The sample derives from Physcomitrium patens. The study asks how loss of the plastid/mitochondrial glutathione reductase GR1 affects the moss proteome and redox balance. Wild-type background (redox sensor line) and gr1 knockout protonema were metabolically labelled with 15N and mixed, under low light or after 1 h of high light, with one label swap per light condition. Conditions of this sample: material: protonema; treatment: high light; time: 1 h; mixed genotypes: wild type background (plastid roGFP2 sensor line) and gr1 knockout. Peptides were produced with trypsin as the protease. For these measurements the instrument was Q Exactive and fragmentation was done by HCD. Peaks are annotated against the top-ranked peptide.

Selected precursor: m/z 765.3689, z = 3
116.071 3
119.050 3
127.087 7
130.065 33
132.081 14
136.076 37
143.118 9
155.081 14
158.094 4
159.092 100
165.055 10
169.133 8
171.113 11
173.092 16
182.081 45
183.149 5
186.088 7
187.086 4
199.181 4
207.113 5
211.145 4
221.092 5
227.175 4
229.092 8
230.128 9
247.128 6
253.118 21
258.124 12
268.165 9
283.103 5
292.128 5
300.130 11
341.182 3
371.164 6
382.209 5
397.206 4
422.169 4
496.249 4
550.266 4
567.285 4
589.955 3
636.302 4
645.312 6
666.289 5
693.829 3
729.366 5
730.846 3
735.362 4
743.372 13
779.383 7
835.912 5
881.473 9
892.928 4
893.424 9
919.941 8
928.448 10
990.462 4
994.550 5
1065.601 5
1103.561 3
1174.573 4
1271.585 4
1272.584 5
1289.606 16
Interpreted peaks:
182.08  y1
253.12  y2
155.08  b2
268.17  b3
397.21  b4
990.46  b9
1103.56  b10
1174.57  b11
1289.61  b12
645.31  b12²⁺
693.83  b13²⁺
743.37  b14²⁺
835.91  b16²⁺
892.93  b17²⁺
928.45  b18²⁺
1271.59  b12-H2O
1272.58  b12-NH3
636.30  b12-H2O²⁺
919.94  b18-NH3²⁺
127.09  a2
143.12  int VA-CO
171.11  int VA
183.15  int PL-CO
186.09  int AN
211.15  int PL
229.09  int NN
230.13  int AW-CO
258.12  int AW
300.13  int ANN
371.16  int ANNA
382.21  int PVAN
496.25  int PVANN
567.29  int PVANNA
136.08  immonium Y
159.09  immonium W
Likeliest peptide: GPLENLNDHLADPVANNAWAY (confident)
Molecular formula: C102H148N28O33 | Error: +3.7 ppm | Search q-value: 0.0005 | Measured neutral mass: 2293.085 Da | Residues whose order the peaks leave open: G1-P2, N5-H9, A15-N16